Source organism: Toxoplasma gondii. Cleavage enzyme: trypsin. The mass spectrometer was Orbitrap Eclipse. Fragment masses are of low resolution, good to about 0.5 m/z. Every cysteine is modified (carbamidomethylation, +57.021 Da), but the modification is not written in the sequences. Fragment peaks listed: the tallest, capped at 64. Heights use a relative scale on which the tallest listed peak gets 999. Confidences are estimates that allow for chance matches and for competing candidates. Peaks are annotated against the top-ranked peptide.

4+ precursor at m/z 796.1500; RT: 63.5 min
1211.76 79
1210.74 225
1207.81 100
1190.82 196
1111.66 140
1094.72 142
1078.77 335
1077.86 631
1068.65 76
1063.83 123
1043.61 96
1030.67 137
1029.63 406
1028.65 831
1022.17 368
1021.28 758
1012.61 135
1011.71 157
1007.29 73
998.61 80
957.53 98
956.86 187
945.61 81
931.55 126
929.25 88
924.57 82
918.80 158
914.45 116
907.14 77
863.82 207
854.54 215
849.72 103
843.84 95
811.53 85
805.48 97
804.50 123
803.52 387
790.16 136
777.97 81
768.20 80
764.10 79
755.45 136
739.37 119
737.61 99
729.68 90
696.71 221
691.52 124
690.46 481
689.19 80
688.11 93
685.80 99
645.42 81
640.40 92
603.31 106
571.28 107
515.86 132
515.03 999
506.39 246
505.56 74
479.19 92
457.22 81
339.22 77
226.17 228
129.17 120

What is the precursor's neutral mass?
(m/z − 1.00728) × 4 = 3180.571 Da.

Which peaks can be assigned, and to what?
603.31 is y5, 690.46 is y6 +S, 803.52 is y7 +I, 931.55 is y8 +Q, 1028.65 is y9 +P, 515.03 is y9^2+, 755.45 is b7, 854.54 is b8 +V, 998.61 is b10 +SG, 1111.66 is b11 +L, 1210.74 is b12 +V, 863.82 is b16^2+, 956.86 is b18^2+ +EG, 1021.28 is b19^2+ +E, 1077.86 is b20^2+ +L, 129.17 is y1-H2O, 924.57 is b9-NH3, 1094.72 is b11-NH3, 790.16 is b15-H2O^2+, 1068.65 is b20-H2O^2+, 691.52 is y6 13C, 804.50 is y7 13C, 1029.63 is y9 13C, 1211.76 is b12 13C

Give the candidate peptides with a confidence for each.
KSEPSPEVSGLVKEEEEGELPQISQEQAK
Match confidence: 99%

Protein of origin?
Uncharacterized protein (TGME49_225690, S8G5U5), residues 1063 to 1091.

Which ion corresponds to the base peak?
The peak at m/z 515.03 comes from y9^2+, that is, the last 9 residues (PQISQEQAK), charge 2+.

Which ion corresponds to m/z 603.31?
The ion y5 accounts for m/z 603.31: the last 5 residues (QEQAK), charge 1+.